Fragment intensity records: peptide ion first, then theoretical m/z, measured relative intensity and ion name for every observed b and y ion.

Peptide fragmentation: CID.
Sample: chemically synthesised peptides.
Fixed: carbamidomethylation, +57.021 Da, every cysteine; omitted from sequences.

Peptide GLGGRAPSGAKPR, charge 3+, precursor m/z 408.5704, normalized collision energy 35
136.59 1 y2(2+)
171.11 65 b2
175.12 2 y1
200.64 1 y3(2+)
221.13 1 b5(2+)
228.13 5 b3
236.16 5 y4(2+)
264.67 13 y5(2+)
272.17 23 y2
285.16 1 b4
305.18 4 b7(2+)
308.18 1 y6(2+)
348.69 2 b8(2+)
356.71 9 y7(2+)
377.20 4 b9(2+)
392.23 6 y8(2+)
400.27 13 y3
441.26 3 b5
470.28 5 y9(2+)
471.30 6 y4
476.77 2 b11(2+)
498.79 38 y10(2+)
512.29 10 b6
525.30 2 b12(2+)
527.30 999 y11(2+)
609.35 1 b7
615.36 9 y6
696.38 5 b8
712.41 3 y7
753.40 2 b9
783.45 3 y8
824.44 6 b10

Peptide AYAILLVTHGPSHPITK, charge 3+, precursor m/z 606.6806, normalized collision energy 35
235.11 90 b2
248.16 5 y2
298.18 8 y5(2+)
306.14 110 b3
361.24 10 y3
390.22 9 y7(2+)
418.73 89 y8(2+)
419.23 89 b4
458.30 37 y4
487.26 59 y9(2+)
520.30 17 b10(2+)
532.31 73 b5
537.79 59 y10(2+)
568.83 14 b11(2+)
587.32 251 y11(2+)
595.36 44 y5
612.34 2 b12(2+)
643.86 310 y12(2+)
645.40 76 b6
680.87 19 b13(2+)
700.41 595 y13(2+)
744.47 14 b7
756.95 390 y14(2+)
779.44 15 y7
785.94 17 b15(2+)
792.47 999 y15(2+)
836.46 47 y8
836.46 47 b16(2+)
845.51 21 b8
874.00 16 y16(2+)
973.52 3 y9
982.57 5 b9
1039.59 11 b10
1074.57 2 y10
1223.68 1 b12
1360.74 1 b13

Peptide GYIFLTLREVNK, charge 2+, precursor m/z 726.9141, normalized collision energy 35
221.09 71 b2
261.16 304 y2
334.18 262 b3
360.22 116 y3
430.25 11 y7(2+)
481.24 192 b4
482.78 48 b8(2+)
486.80 82 y8(2+)
489.27 110 y4
547.31 38 b9(2+)
560.33 533 y9(2+)
594.33 107 b5
596.84 27 b10(2+)
616.87 457 y10(2+)
645.37 376 y5
653.86 21 b11(2+)
695.38 262 b6
698.40 125 y11(2+)
758.45 286 y6
808.46 19 b7
859.50 999 y7
964.56 255 b8
972.58 605 y8
1093.60 397 b9
1119.65 600 y9
1192.67 978 b10
1232.74 49 y10
1306.72 407 b11